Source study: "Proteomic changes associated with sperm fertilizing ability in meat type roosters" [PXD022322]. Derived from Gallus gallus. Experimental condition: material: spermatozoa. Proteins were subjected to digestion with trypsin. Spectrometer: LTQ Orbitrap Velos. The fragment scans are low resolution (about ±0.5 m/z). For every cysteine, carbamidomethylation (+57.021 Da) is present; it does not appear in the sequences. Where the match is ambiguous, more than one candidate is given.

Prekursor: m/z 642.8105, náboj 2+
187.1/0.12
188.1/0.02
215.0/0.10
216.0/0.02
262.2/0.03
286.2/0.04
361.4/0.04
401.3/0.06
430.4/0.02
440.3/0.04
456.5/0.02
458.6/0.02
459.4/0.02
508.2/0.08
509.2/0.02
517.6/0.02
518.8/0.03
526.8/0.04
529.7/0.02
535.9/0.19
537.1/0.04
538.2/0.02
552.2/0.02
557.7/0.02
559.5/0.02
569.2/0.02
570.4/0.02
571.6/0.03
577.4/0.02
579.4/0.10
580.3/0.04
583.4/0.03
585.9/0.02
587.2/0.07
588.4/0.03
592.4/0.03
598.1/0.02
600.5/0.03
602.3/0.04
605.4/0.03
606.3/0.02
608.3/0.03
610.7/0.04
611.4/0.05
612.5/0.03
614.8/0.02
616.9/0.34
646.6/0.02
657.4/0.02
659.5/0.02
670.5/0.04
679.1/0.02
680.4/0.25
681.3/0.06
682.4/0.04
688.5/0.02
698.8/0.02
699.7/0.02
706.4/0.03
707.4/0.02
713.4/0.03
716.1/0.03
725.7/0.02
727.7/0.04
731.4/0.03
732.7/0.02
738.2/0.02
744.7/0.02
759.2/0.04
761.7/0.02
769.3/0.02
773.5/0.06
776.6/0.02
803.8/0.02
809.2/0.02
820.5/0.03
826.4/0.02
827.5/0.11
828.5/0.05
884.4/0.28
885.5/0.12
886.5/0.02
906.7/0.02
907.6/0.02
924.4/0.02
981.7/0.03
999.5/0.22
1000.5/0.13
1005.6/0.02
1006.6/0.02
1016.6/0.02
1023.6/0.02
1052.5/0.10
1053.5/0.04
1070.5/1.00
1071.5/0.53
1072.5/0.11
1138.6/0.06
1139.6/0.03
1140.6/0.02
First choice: TIADGFTAM[+15.9949]VDK (99%)
Modifications: oxidation on M9
Molecular formula: C55H89N13O20S
Monoisotopic mass: 1283.6068 Da
Mass error: -0.2 ppm
Bonds covered: 10 of 11
Protein: Albumin (ALB, P19121)
Fragment ions: 187.1 a2 | 215.0 b2 | 262.2 y2 | 286.2 b3 | 361.4 y3 | 401.3 b4 | 440.3 b5-H2O | 508.2 y4 | 509.2 y4 isotope | 535.9 y10++ | 579.4 y5 | 580.3 y5 isotope | 605.4 b6 | 680.4 y6 | 681.3 y6 isotope | 706.4 b7 | 827.5 y7 | 828.5 y7 isotope | 884.4 y8 | 885.5 y8 isotope | 924.4 b9 | 999.5 y9 | 1000.5 y9 isotope | 1023.6 b10 | 1052.5 y10-H2O | 1070.5 y10 | 1071.5 y10 isotope | 1138.6 b11 | 1139.6 b11 isotope